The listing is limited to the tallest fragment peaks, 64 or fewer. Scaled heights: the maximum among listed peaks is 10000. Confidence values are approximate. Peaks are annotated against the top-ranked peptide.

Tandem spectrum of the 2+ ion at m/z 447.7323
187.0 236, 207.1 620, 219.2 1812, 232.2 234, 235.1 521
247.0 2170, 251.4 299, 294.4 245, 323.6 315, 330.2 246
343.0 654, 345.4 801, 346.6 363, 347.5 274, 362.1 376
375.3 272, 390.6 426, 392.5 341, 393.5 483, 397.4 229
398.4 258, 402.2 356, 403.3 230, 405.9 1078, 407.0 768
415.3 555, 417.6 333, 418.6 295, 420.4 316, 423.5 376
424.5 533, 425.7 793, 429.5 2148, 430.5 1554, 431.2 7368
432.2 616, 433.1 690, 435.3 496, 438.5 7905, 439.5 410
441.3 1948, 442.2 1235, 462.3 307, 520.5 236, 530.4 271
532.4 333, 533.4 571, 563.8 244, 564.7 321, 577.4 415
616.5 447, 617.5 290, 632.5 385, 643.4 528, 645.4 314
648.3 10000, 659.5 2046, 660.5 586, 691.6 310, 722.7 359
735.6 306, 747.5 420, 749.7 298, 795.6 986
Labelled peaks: {"462.3": "y_4", "533.4": "y_5", "648.3": "y_6", "795.6": "y_7", "247.0": "b_2", "362.1": "b_3", "433.1": "b_4", "330.2": "y_3-NH3", "219.2": "a_2", "438.5": "precursor-H2O^2"}
Sequence: VFDADVTK
Posterior probability: 60%
Other possibilities: VFDADLSK (5%)
Measured neutral mass: 893.450 Da

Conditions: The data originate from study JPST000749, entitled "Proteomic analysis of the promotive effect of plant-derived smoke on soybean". Experimental condition: organism: Glycine max (soybean). The digesting enzyme was trypsin. The instrument used was LTQ Orbitrap. Low-resolution MS/MS; allow 0.5 m/z on fragment masses.